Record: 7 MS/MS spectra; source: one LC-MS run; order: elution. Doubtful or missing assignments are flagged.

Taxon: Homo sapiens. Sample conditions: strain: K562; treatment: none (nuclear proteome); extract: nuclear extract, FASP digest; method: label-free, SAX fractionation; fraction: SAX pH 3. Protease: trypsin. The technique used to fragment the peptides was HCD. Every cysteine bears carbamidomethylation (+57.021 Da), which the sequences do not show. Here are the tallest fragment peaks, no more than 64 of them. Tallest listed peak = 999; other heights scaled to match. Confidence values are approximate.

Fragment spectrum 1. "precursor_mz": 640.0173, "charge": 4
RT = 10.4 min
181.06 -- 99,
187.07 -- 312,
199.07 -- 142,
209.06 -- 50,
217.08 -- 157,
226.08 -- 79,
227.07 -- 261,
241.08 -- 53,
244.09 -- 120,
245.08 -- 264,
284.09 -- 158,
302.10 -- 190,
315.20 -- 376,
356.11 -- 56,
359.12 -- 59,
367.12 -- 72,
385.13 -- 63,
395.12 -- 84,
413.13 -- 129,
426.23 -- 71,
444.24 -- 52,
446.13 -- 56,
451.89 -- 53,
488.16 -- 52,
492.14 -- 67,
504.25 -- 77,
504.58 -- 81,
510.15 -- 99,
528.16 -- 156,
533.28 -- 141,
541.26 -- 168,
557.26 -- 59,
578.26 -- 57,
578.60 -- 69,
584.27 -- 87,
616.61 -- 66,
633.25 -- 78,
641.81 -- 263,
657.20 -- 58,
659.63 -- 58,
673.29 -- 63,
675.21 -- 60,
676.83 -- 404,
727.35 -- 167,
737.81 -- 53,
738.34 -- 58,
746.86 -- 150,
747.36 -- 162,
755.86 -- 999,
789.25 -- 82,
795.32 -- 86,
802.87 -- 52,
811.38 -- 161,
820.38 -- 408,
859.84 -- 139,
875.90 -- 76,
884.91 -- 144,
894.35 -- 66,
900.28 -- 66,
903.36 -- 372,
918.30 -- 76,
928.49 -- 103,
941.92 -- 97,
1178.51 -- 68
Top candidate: EDGEDENEEGTASEHGGQNKEPAK
Assignment confidence: high, 99%
Chemical formula: C100H153N31O48
Monoisotopic mass: 2556.0484 Da
Ions assigned: 315.20 y3; 444.24 y4; 928.49 y9; 533.28 y10²⁺; 676.83 y13²⁺; 727.35 y14²⁺; 755.86 y15²⁺; 504.25 y15³⁺; 820.38 y16²⁺; 884.91 y17²⁺; 941.92 y18²⁺; 245.08 b2; 302.10 b3; 675.21 b6; 789.25 b7; 918.30 b8; 426.23 y4-H2O; 746.86 y15-H2O²⁺; 747.36 y15-NH3²⁺; 811.38 y16-H2O²⁺; 875.90 y17-H2O²⁺; 227.07 b2-H2O; 284.09 b3-H2O; 413.13 b4-H2O; 528.16 b5-H2O; 657.20 b6-H2O; 900.28 b8-H2O; 217.08 a2; 187.07 internal GE; 226.08 internal EN-H2O; 244.09 internal EN; 359.12 internal DEN; 488.16 internal EDEN; 504.58 y15³⁺ iso1

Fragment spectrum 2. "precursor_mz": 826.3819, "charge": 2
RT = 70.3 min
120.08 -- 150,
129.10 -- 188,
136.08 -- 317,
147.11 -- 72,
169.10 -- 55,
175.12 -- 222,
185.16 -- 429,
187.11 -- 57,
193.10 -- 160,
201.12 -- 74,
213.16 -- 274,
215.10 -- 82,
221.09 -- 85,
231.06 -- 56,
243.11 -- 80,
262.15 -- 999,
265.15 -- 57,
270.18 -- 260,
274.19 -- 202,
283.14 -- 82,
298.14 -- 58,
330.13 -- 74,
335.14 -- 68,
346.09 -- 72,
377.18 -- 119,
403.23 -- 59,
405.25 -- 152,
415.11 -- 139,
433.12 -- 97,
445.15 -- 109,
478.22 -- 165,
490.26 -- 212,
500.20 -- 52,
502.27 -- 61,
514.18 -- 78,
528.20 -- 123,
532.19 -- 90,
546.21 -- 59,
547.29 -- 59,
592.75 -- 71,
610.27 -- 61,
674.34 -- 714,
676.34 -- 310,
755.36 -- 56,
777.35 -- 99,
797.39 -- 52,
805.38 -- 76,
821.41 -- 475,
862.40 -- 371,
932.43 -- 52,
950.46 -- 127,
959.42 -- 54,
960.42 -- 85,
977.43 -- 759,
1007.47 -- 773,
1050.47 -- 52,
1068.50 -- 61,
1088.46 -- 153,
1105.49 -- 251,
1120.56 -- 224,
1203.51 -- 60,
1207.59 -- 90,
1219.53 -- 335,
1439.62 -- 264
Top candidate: VLGYNQN[+0.9840]GEWSEVR
Assignment confidence: fairly high, 90%
Chemical formula: C72H106N20O25
Monoisotopic mass: 1650.7638 Da
Ions assigned: 175.12 y1; 274.19 y2; 403.23 y3; 490.26 y4; 676.34 y5; 805.38 y6; 862.40 y7; 977.43 y8; 1105.49 y9; 1219.53 y10; 610.27 y10²⁺; 1439.62 y12; 213.16 b2; 270.18 b3; 547.29 b5; 1088.46 y9-NH3; 959.42 b9-NH3; 185.16 a2; 193.10 internal GY-CO; 221.09 internal GY; 243.11 internal NQ; 335.14 internal GYN; 136.08 imm. Y

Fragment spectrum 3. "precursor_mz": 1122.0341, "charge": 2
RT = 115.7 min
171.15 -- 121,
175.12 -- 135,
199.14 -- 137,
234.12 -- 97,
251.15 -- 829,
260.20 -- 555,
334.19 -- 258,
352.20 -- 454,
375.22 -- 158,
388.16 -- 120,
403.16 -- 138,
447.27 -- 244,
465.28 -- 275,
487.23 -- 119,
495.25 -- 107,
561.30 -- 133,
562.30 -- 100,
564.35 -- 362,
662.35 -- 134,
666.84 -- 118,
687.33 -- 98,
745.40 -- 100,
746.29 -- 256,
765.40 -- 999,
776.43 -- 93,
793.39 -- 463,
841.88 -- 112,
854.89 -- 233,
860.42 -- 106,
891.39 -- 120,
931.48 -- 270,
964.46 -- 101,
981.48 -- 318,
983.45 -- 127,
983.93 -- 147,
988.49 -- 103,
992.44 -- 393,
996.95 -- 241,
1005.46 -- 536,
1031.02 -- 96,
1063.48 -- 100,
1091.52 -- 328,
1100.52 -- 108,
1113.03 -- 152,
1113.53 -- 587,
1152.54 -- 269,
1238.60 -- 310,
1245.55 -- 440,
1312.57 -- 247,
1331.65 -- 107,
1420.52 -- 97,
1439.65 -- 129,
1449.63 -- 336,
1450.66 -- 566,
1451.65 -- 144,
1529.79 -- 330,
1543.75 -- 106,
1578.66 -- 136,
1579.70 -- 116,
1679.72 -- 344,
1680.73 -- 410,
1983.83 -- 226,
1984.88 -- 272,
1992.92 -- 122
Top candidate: LHTLVTEHCFPDMTWDIK
Assignment confidence: high, 99%
Chemical formula: C101H151N25O29S2
Monoisotopic mass: 2242.0551 Da
Ions assigned: 260.20 y2; 375.22 y3; 561.30 y4; 662.35 y5; 793.39 y6; 1005.46 y8; 1152.54 y9; 1312.57 y10; 1449.63 y11; 1578.66 y12; 1679.72 y13; 1992.92 y16; 996.95 y16²⁺; 251.15 b2; 352.20 b3; 465.28 b4; 564.35 b5; 1091.52 b9; 1238.60 b10; 1450.66 b12; 841.88 b14²⁺; 992.44 b16²⁺; 891.39 y7-NH3; 334.19 b3-H2O; 447.27 b4-H2O; 776.43 b7-H2O; 1113.03 precursor-H2O²⁺; 1113.53 precursor-NH3²⁺; 403.16 internal TWD; 1680.73 y13 iso1

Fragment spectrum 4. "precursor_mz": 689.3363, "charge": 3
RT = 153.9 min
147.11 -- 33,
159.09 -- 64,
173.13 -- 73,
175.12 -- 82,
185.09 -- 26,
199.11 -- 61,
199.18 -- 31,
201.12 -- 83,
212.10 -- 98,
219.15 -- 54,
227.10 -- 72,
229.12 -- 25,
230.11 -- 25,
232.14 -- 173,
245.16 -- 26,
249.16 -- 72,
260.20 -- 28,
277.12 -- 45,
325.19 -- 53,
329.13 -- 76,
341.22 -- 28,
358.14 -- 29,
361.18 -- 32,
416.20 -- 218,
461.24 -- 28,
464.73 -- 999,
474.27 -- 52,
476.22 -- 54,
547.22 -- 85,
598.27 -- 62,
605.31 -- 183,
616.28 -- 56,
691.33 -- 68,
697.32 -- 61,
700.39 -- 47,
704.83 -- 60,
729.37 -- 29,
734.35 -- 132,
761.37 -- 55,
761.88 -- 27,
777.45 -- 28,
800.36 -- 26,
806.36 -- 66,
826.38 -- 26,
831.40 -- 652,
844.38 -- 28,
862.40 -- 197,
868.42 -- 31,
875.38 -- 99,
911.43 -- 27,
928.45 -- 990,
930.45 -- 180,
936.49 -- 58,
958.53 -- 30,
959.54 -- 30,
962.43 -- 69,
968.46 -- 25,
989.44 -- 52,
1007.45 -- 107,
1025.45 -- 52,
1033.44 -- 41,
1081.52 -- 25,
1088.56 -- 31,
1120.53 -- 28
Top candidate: TTLCGTLDYLPPEMIEGR
Assignment confidence: high, 99%
Chemical formula: C89H144N22O30S2
Monoisotopic mass: 2064.9860 Da
Ions assigned: 175.12 y1; 232.14 y2; 361.18 y3; 474.27 y4; 605.31 y5; 734.35 y6; 831.40 y7; 416.20 y7²⁺; 928.45 y8; 464.73 y8²⁺; 476.22 b4; 862.40 b8; 1025.45 b9; 911.43 y8-NH3; 185.09 b2-H2O; 616.28 b6-H2O; 844.38 b8-H2O; 1007.45 b9-H2O; 1120.53 b10-H2O; 199.11 internal PE-CO; 201.12 internal LD-CO; 227.10 internal PE; 229.12 internal LD; 358.14 internal PEM; 697.32 internal PPEMIE

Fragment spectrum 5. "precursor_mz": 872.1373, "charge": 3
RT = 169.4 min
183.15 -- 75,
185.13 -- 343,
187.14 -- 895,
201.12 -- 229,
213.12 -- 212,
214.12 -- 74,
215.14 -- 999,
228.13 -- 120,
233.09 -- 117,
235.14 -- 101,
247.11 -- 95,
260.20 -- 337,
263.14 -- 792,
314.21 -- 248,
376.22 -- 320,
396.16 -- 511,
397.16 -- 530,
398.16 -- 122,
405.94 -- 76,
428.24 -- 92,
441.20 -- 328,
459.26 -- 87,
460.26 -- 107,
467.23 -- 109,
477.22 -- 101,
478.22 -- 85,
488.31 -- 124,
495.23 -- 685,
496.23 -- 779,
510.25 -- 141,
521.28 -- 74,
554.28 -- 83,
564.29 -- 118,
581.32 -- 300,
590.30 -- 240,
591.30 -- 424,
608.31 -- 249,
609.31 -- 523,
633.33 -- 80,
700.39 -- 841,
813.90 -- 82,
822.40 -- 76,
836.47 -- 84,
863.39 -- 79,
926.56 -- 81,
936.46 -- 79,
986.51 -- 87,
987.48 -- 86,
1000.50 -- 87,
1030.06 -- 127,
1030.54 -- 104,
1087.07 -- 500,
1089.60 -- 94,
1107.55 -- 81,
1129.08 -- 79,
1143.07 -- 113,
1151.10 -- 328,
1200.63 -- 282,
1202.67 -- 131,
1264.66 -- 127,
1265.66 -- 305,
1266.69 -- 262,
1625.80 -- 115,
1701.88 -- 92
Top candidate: TLVQNNCLTRPN[+0.9840]IYLIPDIDLK
Assignment confidence: medium, 65%
Close rivals: TLVQNN[+0.9840]CLTRPNIYLIPDIDLK (very low, 20%)
Too few site-determining ions to place the modification firmly.
Ions assigned (top candidate): 260.20 y2; 488.31 y4; 700.39 y6; 926.56 y8; 836.47 y14²⁺; 1087.07 y18²⁺; 1151.10 y19²⁺; 215.14 b2; 314.21 b3; 1200.63 b10; 187.14 a2; 441.20 internal PDID; 554.28 internal PDIDL

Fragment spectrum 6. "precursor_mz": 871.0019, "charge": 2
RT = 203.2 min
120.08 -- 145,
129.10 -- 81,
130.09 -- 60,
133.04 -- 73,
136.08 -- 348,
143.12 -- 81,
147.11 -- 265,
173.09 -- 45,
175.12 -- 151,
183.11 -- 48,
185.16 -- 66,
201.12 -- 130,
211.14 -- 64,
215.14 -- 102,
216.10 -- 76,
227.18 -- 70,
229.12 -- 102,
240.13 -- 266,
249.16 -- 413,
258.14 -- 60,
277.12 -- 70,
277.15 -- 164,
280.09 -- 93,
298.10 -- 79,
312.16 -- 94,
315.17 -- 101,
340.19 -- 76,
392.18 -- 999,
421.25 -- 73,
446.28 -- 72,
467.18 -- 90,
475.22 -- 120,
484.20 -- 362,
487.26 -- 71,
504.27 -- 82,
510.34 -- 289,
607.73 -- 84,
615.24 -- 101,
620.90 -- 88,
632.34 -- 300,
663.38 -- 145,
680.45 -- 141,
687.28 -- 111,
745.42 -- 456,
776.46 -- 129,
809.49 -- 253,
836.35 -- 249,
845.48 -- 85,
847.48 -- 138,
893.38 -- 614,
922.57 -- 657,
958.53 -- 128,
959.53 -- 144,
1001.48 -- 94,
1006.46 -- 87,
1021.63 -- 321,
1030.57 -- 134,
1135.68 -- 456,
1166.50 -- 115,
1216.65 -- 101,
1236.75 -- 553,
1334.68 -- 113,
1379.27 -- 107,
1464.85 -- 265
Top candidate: IYDITNVLEGIHLIK
Assignment confidence: high, 99%
Chemical formula: C81H133N19O23
Monoisotopic mass: 1739.9822 Da
Ions assigned: 147.11 y1; 510.34 y4; 680.45 y6; 809.49 y7; 922.57 y8; 1021.63 y9; 1135.68 y10; 1236.75 y11; 1464.85 y13; 277.15 b2; 392.18 b3; 129.10 y1-H2O; 130.09 y1-NH3; 487.26 b4-H2O; 249.16 a2; 201.12 internal DI-CO; 215.14 internal IT; 216.10 internal TN; 227.18 internal LI; 229.12 internal DI; 315.17 internal TNV; 421.25 internal GIHL; 136.08 imm. Y

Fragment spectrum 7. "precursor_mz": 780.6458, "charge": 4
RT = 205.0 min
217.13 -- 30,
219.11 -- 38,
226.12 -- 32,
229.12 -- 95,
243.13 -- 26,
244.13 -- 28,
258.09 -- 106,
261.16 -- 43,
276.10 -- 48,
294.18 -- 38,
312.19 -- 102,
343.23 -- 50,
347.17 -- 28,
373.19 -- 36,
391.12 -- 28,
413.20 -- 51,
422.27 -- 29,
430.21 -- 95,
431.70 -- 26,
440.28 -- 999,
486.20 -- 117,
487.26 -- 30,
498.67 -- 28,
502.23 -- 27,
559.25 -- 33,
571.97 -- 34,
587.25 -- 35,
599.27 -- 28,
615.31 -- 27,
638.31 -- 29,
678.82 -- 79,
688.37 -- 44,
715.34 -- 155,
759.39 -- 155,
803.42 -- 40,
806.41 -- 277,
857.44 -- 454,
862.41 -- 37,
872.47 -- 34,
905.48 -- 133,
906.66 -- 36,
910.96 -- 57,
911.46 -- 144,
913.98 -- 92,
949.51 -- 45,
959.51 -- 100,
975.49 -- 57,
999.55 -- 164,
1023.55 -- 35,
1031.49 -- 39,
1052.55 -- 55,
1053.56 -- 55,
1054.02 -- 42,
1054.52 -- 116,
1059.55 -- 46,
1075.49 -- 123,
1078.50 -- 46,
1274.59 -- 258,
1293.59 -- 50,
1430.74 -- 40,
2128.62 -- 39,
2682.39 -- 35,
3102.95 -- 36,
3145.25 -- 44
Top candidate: GSMVGPFQEAAFALPVSGMDKPVFTDPPVK
Assignment confidence: fairly high, 90%
Chemical formula: C143H219N33O41S2
Monoisotopic mass: 3118.5508 Da
Ions assigned: 343.23 y3; 440.28 y4; 999.55 y9; 1430.74 y13; 759.39 y14²⁺; 857.44 y16²⁺; 571.97 y16³⁺; 913.98 y17²⁺; 949.51 y18²⁺; 276.10 b3; 1075.49 b11; 1293.59 b13; 422.27 y4-H2O; 905.48 y17-NH3²⁺; 258.09 b3-H2O; 219.11 internal AF; 244.13 internal DK; 294.18 internal PPV; 373.19 internal PFQ; 391.12 internal SGMD; 430.21 internal GPFQ; 502.23 internal PFQE; 587.25 internal PVSGMD